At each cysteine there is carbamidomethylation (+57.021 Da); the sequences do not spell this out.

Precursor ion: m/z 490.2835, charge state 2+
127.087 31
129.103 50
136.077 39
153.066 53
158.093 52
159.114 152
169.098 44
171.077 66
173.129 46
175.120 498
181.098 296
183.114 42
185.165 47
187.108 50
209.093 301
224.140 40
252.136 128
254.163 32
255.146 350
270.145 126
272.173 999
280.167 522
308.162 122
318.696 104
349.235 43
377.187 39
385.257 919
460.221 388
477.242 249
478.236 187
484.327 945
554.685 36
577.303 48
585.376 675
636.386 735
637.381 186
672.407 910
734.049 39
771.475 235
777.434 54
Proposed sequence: [-17.0265]-QPVSTVLPR (confidence 99%)
PTMs: cyclisation to pyroglutamate on the N-terminus
Molecular formula: C44H74N12O13
Monoisotopic mass: 978.5498 Da
Precursor error: +2.7 ppm
Explained intensity: 75%
Source protein: Transmembrane protein 200A (TMEM200A, Q86VY9)
Measured neutral mass: 978.552 Da
Order not fixed by the main ion series: Q1-P2
Peak labels: 175.120: y1+; 272.173: y2+; 385.257: y3+; 484.327: y4+; 585.376: y5+; 672.407: y6+; 771.475: y7+; 209.093: b2+; 308.162: b3+; 158.093: y1-NH3+; 254.163: y2-H2O+; 255.146: y2-NH3+; 377.187: b4-H2O+; 478.236: b5-H2O+; 577.303: b6-H2O+; 181.098: a2+; 280.167: a3+; 159.114: VS-CO internal; 169.098: VS-H2O internal; 187.108: VS internal

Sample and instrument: The biological source of the sample is Homo sapiens. Ions fragmented via HCD.